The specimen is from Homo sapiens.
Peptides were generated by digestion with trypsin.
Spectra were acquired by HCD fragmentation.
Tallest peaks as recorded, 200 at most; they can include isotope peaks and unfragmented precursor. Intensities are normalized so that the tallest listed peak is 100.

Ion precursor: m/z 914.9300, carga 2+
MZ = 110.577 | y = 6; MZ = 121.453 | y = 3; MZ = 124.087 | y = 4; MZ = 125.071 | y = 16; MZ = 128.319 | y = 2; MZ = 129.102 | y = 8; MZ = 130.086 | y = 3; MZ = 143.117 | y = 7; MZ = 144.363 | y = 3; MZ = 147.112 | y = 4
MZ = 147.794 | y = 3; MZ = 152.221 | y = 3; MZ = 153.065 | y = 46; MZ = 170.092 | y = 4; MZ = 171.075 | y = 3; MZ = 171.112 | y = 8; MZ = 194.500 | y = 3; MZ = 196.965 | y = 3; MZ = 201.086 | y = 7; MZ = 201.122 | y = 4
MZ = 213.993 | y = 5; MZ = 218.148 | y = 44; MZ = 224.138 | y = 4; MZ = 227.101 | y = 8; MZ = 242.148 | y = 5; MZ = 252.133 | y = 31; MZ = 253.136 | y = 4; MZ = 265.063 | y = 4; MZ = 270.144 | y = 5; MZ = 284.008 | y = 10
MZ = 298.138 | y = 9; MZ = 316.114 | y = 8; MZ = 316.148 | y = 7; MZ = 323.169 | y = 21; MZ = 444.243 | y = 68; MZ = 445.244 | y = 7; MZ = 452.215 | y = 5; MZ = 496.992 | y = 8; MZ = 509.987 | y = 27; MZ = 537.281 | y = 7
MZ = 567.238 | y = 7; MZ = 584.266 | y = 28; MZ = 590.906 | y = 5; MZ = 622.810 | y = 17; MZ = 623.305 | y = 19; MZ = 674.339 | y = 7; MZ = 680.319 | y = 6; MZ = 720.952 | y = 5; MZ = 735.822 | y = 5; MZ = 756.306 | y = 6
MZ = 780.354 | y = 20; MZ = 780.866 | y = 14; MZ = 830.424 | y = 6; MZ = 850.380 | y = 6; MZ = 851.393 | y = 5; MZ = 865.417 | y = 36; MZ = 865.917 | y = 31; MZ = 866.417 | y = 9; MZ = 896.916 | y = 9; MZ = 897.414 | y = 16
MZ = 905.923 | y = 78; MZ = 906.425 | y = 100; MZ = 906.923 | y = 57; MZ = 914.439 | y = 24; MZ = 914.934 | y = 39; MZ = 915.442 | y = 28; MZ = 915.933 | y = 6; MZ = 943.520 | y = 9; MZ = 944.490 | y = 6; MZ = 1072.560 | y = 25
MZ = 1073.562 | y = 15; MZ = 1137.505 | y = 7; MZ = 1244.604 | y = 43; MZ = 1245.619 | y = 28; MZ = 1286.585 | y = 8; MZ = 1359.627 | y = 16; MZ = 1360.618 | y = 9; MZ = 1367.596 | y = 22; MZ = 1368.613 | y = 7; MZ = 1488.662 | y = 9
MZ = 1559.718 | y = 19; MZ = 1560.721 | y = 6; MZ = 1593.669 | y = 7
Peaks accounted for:
147.112 → y1
218.148 → y2
444.243 → y4
674.339 → y6
830.424 → y7
943.520 → y8
1072.560 → y9
1244.604 → y11
622.810 → y11++
1359.627 → y12
680.319 → y12++
1488.662 → y13
1559.718 → y14
780.354 → y14++
865.417 → y16++
171.075 → b2
270.144 → b3
129.102 → y1-H2O
130.086 → y1-NH3
201.122 → y2-NH3
735.822 → y13-H2O++
153.065 → b2-H2O
252.133 → b3-H2O
323.169 → b4-H2O
452.215 → b5-H2O
567.238 → b6-H2O
1137.505 → b11-H2O
1367.596 → b13-H2O
1593.669 → b15-H2O
242.148 → a3
905.923 → p-H2O++
906.425 → p-NH3++
143.117 → int AV-CO
171.112 → int AV
201.086 → int AE
227.101 → int EP
298.138 → int PEA
316.114 → int AED
253.136 → b3-H2O isotope
445.244 → y4 isotope
865.917 → y16++ isotope
866.417 → y16++ 2nd isotope
906.923 → p-NH3++ isotope
1073.562 → y9 isotope
1560.721 → y14 isotope
Ranked matches: {"(+42.01)-GAVAEDGDELRTEPEAK": 0.99}
Elemental formula: C75H121N21O32; Error: -1.8 ppm; Bond coverage: 13 of 16; Protein's organism: Homo sapiens; Order not fixed by the main ion series: G7-D8, T12-E13, P14-E15